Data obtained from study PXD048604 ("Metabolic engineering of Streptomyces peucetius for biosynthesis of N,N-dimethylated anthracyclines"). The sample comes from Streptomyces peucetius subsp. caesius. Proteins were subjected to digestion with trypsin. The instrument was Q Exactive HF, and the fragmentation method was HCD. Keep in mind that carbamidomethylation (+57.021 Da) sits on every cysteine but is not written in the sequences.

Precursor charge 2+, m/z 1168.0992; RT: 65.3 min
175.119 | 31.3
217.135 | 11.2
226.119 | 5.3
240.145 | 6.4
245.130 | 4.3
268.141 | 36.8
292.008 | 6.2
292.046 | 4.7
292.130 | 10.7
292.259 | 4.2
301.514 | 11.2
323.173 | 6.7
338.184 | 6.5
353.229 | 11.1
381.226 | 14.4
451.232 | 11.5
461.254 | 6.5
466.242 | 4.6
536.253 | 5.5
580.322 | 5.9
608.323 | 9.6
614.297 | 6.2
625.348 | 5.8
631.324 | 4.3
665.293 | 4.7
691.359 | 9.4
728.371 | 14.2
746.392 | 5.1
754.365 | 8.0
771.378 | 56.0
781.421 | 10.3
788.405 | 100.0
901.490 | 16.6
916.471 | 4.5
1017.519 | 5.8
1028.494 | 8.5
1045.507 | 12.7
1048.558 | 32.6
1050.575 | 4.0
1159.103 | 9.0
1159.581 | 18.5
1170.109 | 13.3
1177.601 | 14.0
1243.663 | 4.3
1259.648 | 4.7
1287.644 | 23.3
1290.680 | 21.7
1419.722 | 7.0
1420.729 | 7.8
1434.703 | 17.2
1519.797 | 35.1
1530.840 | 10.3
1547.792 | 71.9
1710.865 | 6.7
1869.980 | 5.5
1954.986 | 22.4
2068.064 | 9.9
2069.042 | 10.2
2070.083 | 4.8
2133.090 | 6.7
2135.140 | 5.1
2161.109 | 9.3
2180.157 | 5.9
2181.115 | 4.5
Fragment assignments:
| m/z | ion |
|---|---|
| 175.119 | y1 |
| 338.184 | y2 |
| 466.242 | y3 |
| 691.359 | y5 |
| 901.490 | y7 |
| 1048.558 | y8 |
| 1177.601 | y9 |
| 1290.680 | y10 |
| 1419.722 | y11 |
| 1710.865 | y13 |
| 1954.986 | y15 |
| 2068.064 | y16 |
| 268.141 | b2 |
| 381.226 | b3 |
| 625.348 | b5 |
| 788.405 | b6 |
| 916.471 | b7 |
| 1045.507 | b8 |
| 1287.644 | b10 |
| 1434.703 | b11 |
| 1547.792 | b12 |
| 1869.980 | b15 |
| 2161.109 | b17 |
| 461.254 | b4-NH3 |
| 608.323 | b5-NH3 |
| 771.378 | b6-NH3 |
| 1028.494 | b8-NH3 |
| 240.145 | a2 |
| 353.229 | a3 |
| 1017.519 | a8 |
| 1259.648 | a10 |
| 1519.797 | a12 |
| 2133.090 | a17 |
| 1159.103 | p-H2O(2+) |
| 1159.581 | p-NH3(2+) |
| 217.135 | int PF-CO |
| 226.119 | int PQ |
| 245.130 | int PF |
| 292.130 | int YQ |
| 323.173 | int PPQ |
| 451.232 | int PPQQ |
| 536.253 | int PFYQ |
| 614.297 | int PPQQY |
| 665.293 | int PFYQE |
| 1420.729 | y11 M+1 |
Best hit: (-17.03)-QRLPFYQEIEFLPPQQYR
Match confidence: firm
Mods: cyclisation to pyroglutamate on the N-terminus; Formula: C111H159N27O29; Share of listed intensity explained: 84%; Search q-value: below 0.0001; Stretches of unproven order: Q1-R2, P4-F5, P14-Q15